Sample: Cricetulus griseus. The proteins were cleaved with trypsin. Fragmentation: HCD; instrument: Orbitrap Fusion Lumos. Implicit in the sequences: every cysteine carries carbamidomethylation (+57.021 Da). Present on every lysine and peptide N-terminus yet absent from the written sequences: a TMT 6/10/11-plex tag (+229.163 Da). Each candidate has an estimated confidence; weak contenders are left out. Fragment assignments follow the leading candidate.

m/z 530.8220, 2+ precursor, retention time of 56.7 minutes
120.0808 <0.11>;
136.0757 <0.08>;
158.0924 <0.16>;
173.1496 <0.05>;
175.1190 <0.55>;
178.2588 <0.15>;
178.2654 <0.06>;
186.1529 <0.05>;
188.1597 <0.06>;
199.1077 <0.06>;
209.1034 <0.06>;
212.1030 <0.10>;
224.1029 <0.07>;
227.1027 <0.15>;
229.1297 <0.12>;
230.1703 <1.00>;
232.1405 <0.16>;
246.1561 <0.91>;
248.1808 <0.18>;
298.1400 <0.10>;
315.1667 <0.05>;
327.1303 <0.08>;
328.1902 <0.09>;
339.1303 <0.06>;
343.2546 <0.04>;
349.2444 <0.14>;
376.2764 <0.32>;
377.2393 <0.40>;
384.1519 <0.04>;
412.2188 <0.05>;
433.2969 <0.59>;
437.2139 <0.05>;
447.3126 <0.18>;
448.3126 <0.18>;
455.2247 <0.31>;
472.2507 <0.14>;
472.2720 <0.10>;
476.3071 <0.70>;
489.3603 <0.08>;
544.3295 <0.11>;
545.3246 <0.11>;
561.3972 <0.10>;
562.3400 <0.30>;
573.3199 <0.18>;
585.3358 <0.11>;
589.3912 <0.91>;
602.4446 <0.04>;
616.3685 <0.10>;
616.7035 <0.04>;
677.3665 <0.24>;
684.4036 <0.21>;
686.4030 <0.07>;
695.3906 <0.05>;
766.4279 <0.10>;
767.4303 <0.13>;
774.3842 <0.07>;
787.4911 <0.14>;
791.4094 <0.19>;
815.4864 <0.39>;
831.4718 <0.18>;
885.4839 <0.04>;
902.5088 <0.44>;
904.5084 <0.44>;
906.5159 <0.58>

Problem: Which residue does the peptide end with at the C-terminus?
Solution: Arginine (R)

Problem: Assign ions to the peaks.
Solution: 120.0808 = F immonium | 158.0924 = y1-NH3 | 175.1190 = y1 | 199.1077 = internal PE-CO | 227.1027 = internal PE | 229.1297 = y2-NH3 | 230.1703 = cleaved tag | 246.1561 = y2 | 298.1400 = internal PEA | 349.2444 = a1 | 377.2393 = b1 | 448.3126 = a2 | 455.2247 = y4-NH3 | 472.2507 = y4 | 476.3071 = b2 | 561.3972 = a3 | 585.3358 = y5 | 589.3912 = b3 | 684.4036 = y6 | 787.4911 = a5 | 815.4864 = b5

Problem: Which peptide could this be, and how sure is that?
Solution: FVLPEAR
Probability correct: 0.99

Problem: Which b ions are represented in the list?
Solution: b1, b2, b3 and b5.

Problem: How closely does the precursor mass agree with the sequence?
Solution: By calculation the m/z is 530.8213, which means an error of +1.4 ppm.